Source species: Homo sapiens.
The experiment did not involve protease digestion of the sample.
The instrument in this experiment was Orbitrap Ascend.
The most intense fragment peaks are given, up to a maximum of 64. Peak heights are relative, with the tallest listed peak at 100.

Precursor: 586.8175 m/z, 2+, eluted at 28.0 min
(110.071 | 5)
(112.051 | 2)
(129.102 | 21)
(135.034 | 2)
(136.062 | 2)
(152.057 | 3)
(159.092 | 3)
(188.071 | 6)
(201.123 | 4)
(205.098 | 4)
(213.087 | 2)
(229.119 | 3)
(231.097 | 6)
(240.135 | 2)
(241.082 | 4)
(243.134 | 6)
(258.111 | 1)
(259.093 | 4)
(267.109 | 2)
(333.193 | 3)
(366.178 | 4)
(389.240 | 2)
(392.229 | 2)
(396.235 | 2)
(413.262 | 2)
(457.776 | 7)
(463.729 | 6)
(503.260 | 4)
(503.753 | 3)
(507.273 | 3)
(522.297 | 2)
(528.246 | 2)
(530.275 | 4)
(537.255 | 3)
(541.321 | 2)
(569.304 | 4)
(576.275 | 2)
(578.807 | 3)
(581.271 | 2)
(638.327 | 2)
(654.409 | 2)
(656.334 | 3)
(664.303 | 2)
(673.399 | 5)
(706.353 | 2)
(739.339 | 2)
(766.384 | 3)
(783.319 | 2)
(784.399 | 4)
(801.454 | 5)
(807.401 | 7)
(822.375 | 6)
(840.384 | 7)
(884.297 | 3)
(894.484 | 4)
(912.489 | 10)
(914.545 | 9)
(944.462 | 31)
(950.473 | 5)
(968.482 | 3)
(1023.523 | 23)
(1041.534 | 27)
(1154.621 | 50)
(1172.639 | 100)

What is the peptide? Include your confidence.
  EELQRQKEL (very strong, 99%)

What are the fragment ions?
b8 = 1041.534, b8-H2O = 1023.523, b7 = 912.489, y7 = 914.545, y7++ = 457.776, y2-H2O = 243.134, a2 = 231.097, y6 = 801.454, y5 = 673.399, b2 = 259.093, b6 = 784.399, b7-H2O = 894.484, b2-H2O = 241.082, b5 = 656.334, b6-H2O = 766.384, y6-H2O++ = 392.229, y8++ = 522.297, int(RQK) = 413.262, int(QRQK) = 541.321, y3 = 389.240, b5-H2O = 638.327
Probable co-eluting peptide: VEHTNTGTKW, 2+, precursor 586.79. Ions: y1 = 205.098, b2 = 229.119, y2 = 333.193, b3 = 366.178, b5 = 581.271, y6 = 706.353, b7 = 739.339, y7 = 807.401, b8 = 840.384, y8 = 944.462, b9 = 968.482